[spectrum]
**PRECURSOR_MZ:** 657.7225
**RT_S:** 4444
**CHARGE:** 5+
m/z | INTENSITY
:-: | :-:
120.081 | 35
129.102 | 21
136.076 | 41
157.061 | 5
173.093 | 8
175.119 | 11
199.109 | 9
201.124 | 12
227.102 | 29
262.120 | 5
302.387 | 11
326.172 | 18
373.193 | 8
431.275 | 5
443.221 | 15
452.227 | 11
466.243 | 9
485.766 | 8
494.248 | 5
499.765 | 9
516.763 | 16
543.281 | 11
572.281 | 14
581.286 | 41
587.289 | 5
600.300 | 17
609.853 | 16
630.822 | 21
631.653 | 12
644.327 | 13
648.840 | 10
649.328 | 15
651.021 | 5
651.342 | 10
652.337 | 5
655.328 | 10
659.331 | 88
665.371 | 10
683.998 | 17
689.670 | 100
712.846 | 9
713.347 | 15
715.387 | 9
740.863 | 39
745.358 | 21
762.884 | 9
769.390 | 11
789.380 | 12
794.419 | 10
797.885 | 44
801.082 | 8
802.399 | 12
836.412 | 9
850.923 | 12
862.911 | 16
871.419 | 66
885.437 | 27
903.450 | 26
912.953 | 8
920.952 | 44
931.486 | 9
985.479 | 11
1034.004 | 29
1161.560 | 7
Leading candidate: ATDKDITGTLSNPEVFNYGVETHEAYKQR as its M+1 isotope
Confidence in the match: high, 85%
Competing matches: anything else - very low, 15%
Modified residues: none
Cleavages seen: 20 of 28
Species: Homo sapiens
Neutral mass: 3283.576 Da (M+1 peak)
Matched peaks: 120.081 -> imm(F) | 136.076 -> imm(Y) | 173.093 -> b2+ | 175.119 -> y1+ | 199.109 -> int. PE-CO | 201.124 -> int. LS | 227.102 -> int. PE | 262.120 -> int. FN | 326.172 -> int. PEV | 373.193 -> b7++ | 431.275 -> y3+ | 443.221 -> b9-H2O++ | 452.227 -> b9++ | 466.243 -> y7++ | 494.248 -> y12+++ | 499.765 -> b10-H2O++ | 516.763 -> y8++ | 543.281 -> b11-H2O++ | 572.281 -> y9-H2O++ | 581.286 -> y9++ | 600.300 -> b12-H2O++ | 630.822 -> y10++ | 644.327 -> b6+ | 649.328 -> b13-NH3++ | 659.331 -> y11++ | 665.371 -> y5+ | 689.670 -> y17+++ | 713.347 -> b14-H2O++ | 740.863 -> y12++ | 762.884 -> b15-H2O++ | 789.380 -> y13-NH3++ | 794.419 -> y6+ | 797.885 -> y13++ | 802.399 -> b8+ | 836.412 -> b16-H2O++ | 862.911 -> y14-NH3++ | 871.419 -> y14++ | 885.437 -> b9-H2O+ | 903.450 -> b9+ | 920.952 -> y15++ | 931.486 -> y7+ | 985.479 -> y16++ | 1034.004 -> y17++ | 1161.560 -> y9+

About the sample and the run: The analysed material came from Homo sapiens. Sample conditions: material: cultured breast cancer cells. Digested with trypsin. Fragmentation was done with HCD.